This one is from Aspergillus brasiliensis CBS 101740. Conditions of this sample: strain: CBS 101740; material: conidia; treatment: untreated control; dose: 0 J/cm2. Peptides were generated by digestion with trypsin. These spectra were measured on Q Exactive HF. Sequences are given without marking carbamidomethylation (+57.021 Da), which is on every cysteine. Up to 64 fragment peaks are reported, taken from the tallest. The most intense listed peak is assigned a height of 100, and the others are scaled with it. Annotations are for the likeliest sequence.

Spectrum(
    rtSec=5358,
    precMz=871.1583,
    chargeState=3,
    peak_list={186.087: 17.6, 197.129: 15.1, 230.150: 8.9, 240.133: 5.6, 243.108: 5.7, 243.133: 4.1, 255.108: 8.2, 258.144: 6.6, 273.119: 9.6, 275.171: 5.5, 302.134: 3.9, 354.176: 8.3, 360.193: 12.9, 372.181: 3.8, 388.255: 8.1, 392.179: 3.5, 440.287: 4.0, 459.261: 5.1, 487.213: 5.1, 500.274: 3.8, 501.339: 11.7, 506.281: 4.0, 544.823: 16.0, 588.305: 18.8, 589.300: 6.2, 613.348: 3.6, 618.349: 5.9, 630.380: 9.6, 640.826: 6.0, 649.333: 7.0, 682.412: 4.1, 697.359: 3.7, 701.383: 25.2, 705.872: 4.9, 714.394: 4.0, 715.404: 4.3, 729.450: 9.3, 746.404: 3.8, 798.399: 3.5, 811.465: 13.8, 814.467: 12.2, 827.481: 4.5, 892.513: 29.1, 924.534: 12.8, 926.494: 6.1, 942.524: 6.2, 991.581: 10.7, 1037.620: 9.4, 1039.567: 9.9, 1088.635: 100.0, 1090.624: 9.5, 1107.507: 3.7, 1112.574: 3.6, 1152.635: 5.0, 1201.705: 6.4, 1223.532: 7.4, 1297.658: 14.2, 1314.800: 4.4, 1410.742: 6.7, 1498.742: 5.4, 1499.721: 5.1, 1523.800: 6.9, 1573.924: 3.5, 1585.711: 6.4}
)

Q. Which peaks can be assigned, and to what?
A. 275.171 y2+ +QK, 388.255 y3+ +L, 501.339 y4+ +L, 630.380 y5+ +E, 729.450 y6+ +V, 892.513 y7+ +Y, 991.581 y8+ +V, 1088.635 y9+ +P, 544.823 y9++, 1314.800 y11+ +LL, 186.087 b2+ +GQ, 273.119 b3+ +S, 487.213 b5+ +VD, 798.399 b8+ +PIT, 926.494 b9+ +K, 1297.658 b12+ +IEE, 649.333 b12++, 1410.742 b13+ +L, 705.872 b13++, 258.144 y2-NH3+, 255.108 b3-H2O+, 354.176 b4-H2O+, 640.826 b12-NH3++, 197.129 PV internal, 230.150 TK internal, 243.133 IE internal, 302.134 SVD internal, 360.193 PVY internal, 392.179 YVE internal, 440.287 PITK internal, 459.261 PVYV internal, 500.274 KIEE internal, 588.305 PVYVE internal, 682.412 PITKIE internal, 701.383 PVYVEL internal

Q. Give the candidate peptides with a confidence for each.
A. GQSVDPITKIEELLPVYVELLQK
Chance of being right: 99%
Next best: none close

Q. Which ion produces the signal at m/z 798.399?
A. At m/z 798.399: b8+, corresponding to the first 8 residues (GQSVDPIT), charge 1+.

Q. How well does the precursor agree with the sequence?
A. The calculated value is m/z 871.1579, and the resulting error is +0.4 ppm.